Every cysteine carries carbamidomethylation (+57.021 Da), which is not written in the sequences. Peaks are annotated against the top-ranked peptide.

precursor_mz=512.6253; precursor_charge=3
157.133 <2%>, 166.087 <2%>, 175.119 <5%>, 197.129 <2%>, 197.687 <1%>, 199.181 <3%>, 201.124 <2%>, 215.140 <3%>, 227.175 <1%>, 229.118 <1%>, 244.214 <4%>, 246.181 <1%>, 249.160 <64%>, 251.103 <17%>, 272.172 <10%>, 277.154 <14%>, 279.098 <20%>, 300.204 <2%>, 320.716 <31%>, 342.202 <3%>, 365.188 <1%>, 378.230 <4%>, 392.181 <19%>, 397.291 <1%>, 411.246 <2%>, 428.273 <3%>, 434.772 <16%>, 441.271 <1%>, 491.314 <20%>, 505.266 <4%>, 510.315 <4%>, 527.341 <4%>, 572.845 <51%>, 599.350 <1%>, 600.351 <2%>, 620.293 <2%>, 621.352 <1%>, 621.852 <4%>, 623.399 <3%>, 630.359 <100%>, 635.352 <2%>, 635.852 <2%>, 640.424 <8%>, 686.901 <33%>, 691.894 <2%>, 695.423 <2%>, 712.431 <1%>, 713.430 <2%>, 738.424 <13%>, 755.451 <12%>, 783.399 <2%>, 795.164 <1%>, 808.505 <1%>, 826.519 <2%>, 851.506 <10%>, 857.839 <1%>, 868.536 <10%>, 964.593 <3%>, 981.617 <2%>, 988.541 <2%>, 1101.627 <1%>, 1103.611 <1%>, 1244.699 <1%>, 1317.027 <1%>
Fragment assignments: {"175.119": "y1+", "272.172": "y2+", "428.273": "y3+", "527.341": "y4+", "640.424": "y5+", "320.716": "y5++", "755.451": "y6+", "378.230": "y6++", "868.536": "y7+", "434.772": "y7++", "981.617": "y8+", "491.314": "y8++", "572.845": "y9++", "630.359": "y10++", "686.901": "y11++", "277.154": "b2+", "392.181": "b3+", "411.246": "y3-NH3+", "510.315": "y4-NH3+", "623.399": "y5-NH3+", "738.424": "y6-NH3+", "851.506": "y7-NH3+", "964.593": "y8-NH3+", "621.352": "y10-H2O++", "249.160": "a2+", "199.181": "int. LI-CO", "201.124": "int. LD-CO", "227.175": "int. LI", "229.118": "int. LD", "251.103": "int. DY-CO", "279.098": "int. DY", "342.202": "int. LID", "441.271": "int. IDIV", "505.266": "int. LDYL"}
Top hit: YLDYLIDIVRPR [50%]; YLDYIIDIVRPR [50%]
Leucine and isoleucine cannot be told apart here.
Observed mass: 1534.854 Da

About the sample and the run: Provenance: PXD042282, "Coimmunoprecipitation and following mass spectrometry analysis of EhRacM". Taxonomy: Entamoeba histolytica HM-1:IMSS. Conditions of this sample: strain: HM-1:IMSS; material: trophozoites; genotype: empty vector (pEhEx-HA mock); treatment: DSP crosslinking; medium: BIS medium; extract: anti-HA co-immunoprecipitation eluate. The digest was prepared with trypsin. These spectra were measured on Orbitrap Fusion Lumos.